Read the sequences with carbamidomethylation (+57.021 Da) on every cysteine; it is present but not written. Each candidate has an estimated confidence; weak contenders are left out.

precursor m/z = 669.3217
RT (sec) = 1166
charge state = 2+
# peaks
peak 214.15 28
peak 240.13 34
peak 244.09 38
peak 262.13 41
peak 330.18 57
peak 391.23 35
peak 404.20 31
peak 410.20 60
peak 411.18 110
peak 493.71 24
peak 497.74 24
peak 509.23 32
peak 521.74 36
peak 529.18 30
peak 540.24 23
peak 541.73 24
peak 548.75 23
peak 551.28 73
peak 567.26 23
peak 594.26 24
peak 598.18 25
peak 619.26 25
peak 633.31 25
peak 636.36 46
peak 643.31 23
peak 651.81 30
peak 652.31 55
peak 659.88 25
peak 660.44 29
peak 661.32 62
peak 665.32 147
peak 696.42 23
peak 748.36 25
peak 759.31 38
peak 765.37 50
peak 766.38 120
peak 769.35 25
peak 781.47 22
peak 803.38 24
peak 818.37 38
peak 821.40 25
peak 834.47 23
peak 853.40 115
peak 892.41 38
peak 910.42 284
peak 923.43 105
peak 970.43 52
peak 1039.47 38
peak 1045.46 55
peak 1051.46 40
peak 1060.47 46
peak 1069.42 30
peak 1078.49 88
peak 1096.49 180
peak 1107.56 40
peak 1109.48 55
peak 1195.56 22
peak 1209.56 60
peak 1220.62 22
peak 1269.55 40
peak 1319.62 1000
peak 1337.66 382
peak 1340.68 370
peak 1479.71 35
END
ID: QLGEGSTNFEQK (0.99)
Mods: none
Precursor mass error: +2.2 ppm
Intensity explained: 31%
Bonds covered: 8 of 11
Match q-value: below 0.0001
Measured neutral mass: 1336.629 Da
Assigned peaks:
551.28 y4
665.32 y5 +N
766.38 y6 +T
853.40 y7 +S
910.42 y8 +G
1039.47 y9 +E
1096.49 y10 +G
548.75 y10^2
1209.56 y11 +L
748.36 y6-H2O
892.41 y8-H2O
1078.49 y10-H2O
540.24 y10-NH3^2
410.20 b4-H2O
411.18 b4-NH3
769.35 b8-H2O
1045.46 b10-H2O
214.15 a2

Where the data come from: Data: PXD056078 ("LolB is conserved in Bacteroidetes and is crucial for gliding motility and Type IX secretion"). The sample comes from Flavobacterium johnsoniae. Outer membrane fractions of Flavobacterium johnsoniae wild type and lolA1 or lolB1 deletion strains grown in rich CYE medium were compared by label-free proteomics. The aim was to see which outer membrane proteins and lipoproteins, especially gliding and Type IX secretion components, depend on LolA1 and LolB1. Cleaved with trypsin. Which instrument? timsTOF Pro.